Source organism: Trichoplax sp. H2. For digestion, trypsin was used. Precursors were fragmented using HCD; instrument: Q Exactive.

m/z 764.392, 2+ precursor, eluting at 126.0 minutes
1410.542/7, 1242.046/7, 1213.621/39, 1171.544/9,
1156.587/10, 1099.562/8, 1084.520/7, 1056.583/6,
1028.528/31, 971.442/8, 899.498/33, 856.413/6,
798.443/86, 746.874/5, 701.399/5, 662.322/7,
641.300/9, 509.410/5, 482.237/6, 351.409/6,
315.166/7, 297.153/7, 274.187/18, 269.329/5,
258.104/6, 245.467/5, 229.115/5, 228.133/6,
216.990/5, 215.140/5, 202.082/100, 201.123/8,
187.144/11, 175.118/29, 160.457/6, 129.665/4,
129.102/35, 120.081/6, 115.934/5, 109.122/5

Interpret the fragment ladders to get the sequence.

Precursor m/z 764.392, charge 2+, neutral mass 1526.769 Da.

y series from the C-terminal end, starting value H2O + H+ (19.018):
y1 175.118: +156.100 = R
y2 274.187: +99.069 = V
y? 701.399: +427.212 = a gap of unknown composition
y? 798.443: +97.044 = P
y? 899.498: +101.055 = T
y? 1028.528: +129.030 = E
y? 1099.562: +71.034 = A
y? 1156.587: +57.025 = G
y? 1213.621: +57.034 = G
Delta mass, final y ion to intact peptide (MH+): 314.16 = a gap that fits K + W, or Q + W (order open)

Starting from a proton (1.007), the b series reads from the N-terminus:
b2 202.082: +201.075 = a gap that fits N + S (order open)
b3 315.166: +113.084 = L/I

Partial sequence: [gap 201.075]LGGAETP[gap 427.212]VR. I and L are not distinguished.

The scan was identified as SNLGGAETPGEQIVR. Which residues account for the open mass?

Gap 201.075 -> SN (201.075)
Gap 427.212 -> GEQI (427.207)
Total: 1526.769 Da calculated, 1526.769 Da from the precursor.

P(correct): 99%
Peaks accounted for: 175.118 (y1) | 202.082 (b2) | 228.133 (int. NL) | 274.187 (y2) | 297.153 (b3-H2O) | 315.166 (b3) | 482.237 (b6-H2O) | 701.399 (y6) | 798.443 (y7) | 899.498 (y8) | 1028.528 (y9) | 1099.562 (y10) | 1156.587 (y11) | 1213.621 (y12)